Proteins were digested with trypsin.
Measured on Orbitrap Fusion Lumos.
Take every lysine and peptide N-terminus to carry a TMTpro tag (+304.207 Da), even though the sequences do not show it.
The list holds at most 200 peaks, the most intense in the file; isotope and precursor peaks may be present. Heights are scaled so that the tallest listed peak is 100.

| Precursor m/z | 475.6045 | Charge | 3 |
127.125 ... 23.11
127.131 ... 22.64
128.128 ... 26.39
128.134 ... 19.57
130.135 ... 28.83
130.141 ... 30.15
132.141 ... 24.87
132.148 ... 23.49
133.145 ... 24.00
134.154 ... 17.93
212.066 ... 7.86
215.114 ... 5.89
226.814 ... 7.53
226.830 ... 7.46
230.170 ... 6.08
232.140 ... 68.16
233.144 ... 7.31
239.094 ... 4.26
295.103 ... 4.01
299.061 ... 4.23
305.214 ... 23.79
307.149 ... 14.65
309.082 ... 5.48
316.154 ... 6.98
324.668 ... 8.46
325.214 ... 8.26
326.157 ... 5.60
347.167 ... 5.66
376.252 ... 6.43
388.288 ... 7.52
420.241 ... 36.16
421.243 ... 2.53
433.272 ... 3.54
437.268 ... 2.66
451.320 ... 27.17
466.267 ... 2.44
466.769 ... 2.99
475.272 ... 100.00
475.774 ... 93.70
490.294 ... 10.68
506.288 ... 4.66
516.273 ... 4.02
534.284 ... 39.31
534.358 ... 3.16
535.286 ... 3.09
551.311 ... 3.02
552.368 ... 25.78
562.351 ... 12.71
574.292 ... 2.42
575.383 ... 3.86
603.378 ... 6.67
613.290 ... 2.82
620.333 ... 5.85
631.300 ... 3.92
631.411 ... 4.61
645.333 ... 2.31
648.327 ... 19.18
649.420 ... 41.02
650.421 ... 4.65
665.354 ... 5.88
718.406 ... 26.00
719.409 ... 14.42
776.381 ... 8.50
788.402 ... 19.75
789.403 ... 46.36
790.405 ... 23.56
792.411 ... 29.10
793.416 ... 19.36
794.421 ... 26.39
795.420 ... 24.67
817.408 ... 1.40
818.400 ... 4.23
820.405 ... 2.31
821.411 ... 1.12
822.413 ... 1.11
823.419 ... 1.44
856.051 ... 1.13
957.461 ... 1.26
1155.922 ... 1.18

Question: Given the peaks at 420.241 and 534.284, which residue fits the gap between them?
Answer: Between the peaks lies a gap of 114.043, matching asparagine (N), for which the residue mass is 114.043.

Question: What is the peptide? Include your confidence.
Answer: DNNQPTK 99%

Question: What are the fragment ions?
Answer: reporter ion at 127.125, reporter ion at 127.131, reporter ion at 128.128, reporter ion at 128.134, reporter ion at 130.135, reporter ion at 130.141, reporter ion at 132.141, reporter ion at 132.148, reporter ion at 133.145, reporter ion at 134.154, tag ion at 305.214, y3++ at 325.214, b1+ at 420.241, b1+ 13C at 421.243, y1+ at 451.320, a2+ at 506.288, b2-H2O+ at 516.273, b2+ at 534.284, y2-H2O+ at 534.358, b2+ 13C at 535.286, y2+ at 552.368, a3+ at 620.333, b3-NH3+ at 631.300, y3-H2O+ at 631.411, b3+ at 648.327, y3+ at 649.420, y3+ 13C at 650.421, b4+ at 776.381, b6-NH3+ at 957.461

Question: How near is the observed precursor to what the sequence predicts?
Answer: theoretical_mz=475.6045; error=0.0 ppm.

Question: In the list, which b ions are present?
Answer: b1, b2, b3 and b4.

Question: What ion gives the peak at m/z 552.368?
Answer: Peak at m/z 552.368, assigned y2+: the last 2 residues (TK), charge 1+.